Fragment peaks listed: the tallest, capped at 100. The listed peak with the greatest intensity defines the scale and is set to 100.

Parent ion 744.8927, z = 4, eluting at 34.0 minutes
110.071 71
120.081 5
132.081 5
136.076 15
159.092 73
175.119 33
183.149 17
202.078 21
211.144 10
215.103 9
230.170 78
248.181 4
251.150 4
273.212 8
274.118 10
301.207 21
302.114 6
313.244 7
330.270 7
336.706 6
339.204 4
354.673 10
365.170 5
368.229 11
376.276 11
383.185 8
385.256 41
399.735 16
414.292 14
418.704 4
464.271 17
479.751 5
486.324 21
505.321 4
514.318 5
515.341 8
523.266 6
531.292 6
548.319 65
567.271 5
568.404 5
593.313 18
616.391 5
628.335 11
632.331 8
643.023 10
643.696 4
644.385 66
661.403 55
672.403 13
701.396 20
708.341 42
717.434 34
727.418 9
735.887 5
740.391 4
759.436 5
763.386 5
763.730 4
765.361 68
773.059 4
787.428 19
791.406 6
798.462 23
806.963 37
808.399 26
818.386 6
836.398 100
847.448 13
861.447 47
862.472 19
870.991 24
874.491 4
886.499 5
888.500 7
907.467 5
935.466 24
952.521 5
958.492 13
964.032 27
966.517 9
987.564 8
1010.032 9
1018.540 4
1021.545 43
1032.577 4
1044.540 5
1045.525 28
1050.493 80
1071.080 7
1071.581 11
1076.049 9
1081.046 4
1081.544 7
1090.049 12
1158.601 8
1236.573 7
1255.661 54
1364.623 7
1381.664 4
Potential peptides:
1. [+229.1629]-AYEDGAVDWQK[+229.1629]PISC[+57.0215]HLYPIR - firm, 99%
Modifications: a TMT 6/10/11-plex tag on the N-terminus, a TMT 6/10/11-plex tag on K11 and carbamidomethylation on C15 | Cleavages seen: 19 of 20 | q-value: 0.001 | Observed mass: 2975.542 Da | Residues the ladder does not order: P19-I20
Assignments: immonium H at 110.07; immonium Y at 136.08; immonium W at 159.09; y1 at 175.12; internal PI-CO at 183.15; internal PI at 211.14; internal VD at 215.10; tag ion at 230.17; internal HL at 251.15; a1 at 273.21; internal DW-CO at 274.12; b1 at 301.21; internal DW at 302.11; y3-NH3 at 368.23; y3 at 385.26; y6++ at 399.74; b2 at 464.27; y7++ at 479.75; internal QK[+229.1629] at 486.32; y8++ at 523.27; y4-NH3 at 531.29; y4 at 548.32; internal K[+229.1629]PI at 568.40; b3 at 593.31; y10++ at 628.34; y13+++ at 643.02; y5 at 661.40; internal WQK[+229.1629] at 672.40; b4 at 708.34; precursor-H2O++++ at 740.39; b5 at 765.36; internal DWQK[+229.1629] at 787.43; y6 at 798.46; y11++ at 806.96; a6 at 808.40; b6-H2O at 818.39; b6 at 836.40; b11++ at 861.45; y12-NH3++ at 862.47; y12++ at 870.99; a7 at 907.47; b7 at 935.47; y7 at 958.49; y13++ at 964.03; b13++ at 966.52; b14++ at 1010.03; y14++ at 1021.55; y8 at 1045.53; b8 at 1050.49; y15++ at 1071.08; y15++ isotope at 1071.58; b15-H2O++ at 1081.05; b15-NH3++ at 1081.54; b15++ at 1090.05; y9 at 1158.60; b9 at 1236.57; y10 at 1255.66; b10 at 1364.62

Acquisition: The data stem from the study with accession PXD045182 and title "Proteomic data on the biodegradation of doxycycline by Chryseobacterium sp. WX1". Organism: Chryseobacterium sp. P567. Sample details: strain: WX1; material: cells; time: 24 h; medium: doxycycline degradation medium. Proteins were cut into peptides with trypsin. Spectra were recorded on Orbitrap Exploris 480 using HCD fragmentation.